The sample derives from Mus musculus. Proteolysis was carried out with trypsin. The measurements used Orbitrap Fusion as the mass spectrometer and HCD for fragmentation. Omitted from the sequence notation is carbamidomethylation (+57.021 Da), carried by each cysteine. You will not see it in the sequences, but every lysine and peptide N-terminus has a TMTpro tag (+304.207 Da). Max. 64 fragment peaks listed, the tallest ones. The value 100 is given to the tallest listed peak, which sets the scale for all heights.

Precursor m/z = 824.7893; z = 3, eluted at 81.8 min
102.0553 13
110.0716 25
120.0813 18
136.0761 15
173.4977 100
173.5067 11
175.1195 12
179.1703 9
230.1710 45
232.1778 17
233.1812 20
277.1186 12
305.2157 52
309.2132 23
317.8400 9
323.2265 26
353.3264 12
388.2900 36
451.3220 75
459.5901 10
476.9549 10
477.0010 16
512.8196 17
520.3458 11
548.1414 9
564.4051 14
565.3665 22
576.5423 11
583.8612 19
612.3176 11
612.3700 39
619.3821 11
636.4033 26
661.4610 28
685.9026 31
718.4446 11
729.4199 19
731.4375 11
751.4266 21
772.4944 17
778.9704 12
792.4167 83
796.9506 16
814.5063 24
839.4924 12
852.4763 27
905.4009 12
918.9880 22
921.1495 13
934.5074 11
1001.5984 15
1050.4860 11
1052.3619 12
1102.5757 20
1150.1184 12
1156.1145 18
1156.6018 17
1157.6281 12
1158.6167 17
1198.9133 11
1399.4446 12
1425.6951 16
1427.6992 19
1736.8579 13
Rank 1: KTGQ[Deamidated]AAGFSYTDANK
Conf.: fairly confident
Modifications: deamidation on Q4
Formula: C91[13C]21H177N21[15N]6O34
Mass error: -0.7 ppm
From protein: Cytochrome c, somatic (Cycs, P62897)
Position in protein: 40-54
Precursor neutral mass: 2471.346 Da
Residues the ladder does not order: K1-Q4
Peak identities:
- imm. F, 120.0813
- imm. Y, 136.0761
- intact tag, 305.2157
- y1, 451.3220
- b4++, 512.8196
- y2, 565.3665
- b6++, 583.8612
- b7++, 612.3700
- y3-NH3, 619.3821
- y3, 636.4033
- b8++, 685.9026
- b9++, 729.4199
- y4, 751.4266
- y5, 852.4763
- b12++, 918.9880
- y7, 1102.5757